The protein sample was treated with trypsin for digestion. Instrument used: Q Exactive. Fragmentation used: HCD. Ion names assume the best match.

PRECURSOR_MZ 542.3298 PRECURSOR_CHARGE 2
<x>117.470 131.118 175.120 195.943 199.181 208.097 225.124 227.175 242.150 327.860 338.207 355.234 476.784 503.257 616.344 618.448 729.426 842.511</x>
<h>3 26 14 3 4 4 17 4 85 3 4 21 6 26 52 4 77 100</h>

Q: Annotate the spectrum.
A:
y1: 175.120
int. II-28: 199.181
b2-17: 225.124
int. II: 227.175
b2: 242.150
b3-17: 338.207
b3: 355.234
y8-18(2+): 476.784
y4: 503.257
y5: 616.344
y6: 729.426
y7: 842.511

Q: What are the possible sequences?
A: LQIIIAQER - 99%

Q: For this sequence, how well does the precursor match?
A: The m/z calculates to 542.3297, so the error is +0.2 ppm.

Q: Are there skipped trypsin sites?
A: None were missed.

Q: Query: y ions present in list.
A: y1, y4, y5, y6 and y7.

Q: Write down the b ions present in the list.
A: b2 and b3.